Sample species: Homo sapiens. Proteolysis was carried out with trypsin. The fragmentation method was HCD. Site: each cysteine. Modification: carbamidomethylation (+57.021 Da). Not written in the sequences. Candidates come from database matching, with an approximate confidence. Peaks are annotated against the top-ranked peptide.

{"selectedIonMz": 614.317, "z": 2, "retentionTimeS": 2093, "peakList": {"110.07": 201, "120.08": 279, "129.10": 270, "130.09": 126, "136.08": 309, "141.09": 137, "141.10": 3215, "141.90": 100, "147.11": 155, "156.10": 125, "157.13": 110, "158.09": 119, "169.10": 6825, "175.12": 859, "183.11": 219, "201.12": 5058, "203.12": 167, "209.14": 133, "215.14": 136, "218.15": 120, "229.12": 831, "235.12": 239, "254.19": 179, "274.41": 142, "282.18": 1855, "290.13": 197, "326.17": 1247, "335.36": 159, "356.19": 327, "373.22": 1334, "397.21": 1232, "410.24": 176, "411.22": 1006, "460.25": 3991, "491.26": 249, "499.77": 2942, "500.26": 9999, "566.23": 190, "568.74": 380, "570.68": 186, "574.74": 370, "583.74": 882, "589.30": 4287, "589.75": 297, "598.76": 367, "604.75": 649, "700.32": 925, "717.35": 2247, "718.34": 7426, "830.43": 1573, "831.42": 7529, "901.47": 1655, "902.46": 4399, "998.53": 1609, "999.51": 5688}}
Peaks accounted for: y1 (175.12) | y3 (373.22) | y4 (460.25) | y5 (589.30) | y6 (718.34) | y7 (831.42) | y8 (902.46) | y9 (999.51) | y9²⁺ (500.26) | b2 (229.12) | b3 (326.17) | b4 (397.21) | y1-NH3 (158.09) | y3-NH3 (356.19) | y6-H2O (700.32) | y9-H2O²⁺ (491.26) | a2 (201.12) | int(PA-CO) (141.10) | int(PA) (169.10) | int(LPA) (282.18) | int(PAIQ(+0.98)) (411.22)
Top hit: DLPAIQ(+0.98)ESPTR (0.99)
Mods: deamidation on Q6
Calculated mass: 1226.6143 Da
Bonds covered: 8 of 10
Protein match: Regulator of G-protein signaling 3 (RGS3, P49796)
Protein positions: 799-809
Organism: Homo sapiens
Neutral mass: 1226.619 Da
Order not fixed by the main ion series: D1-L2, P9-T10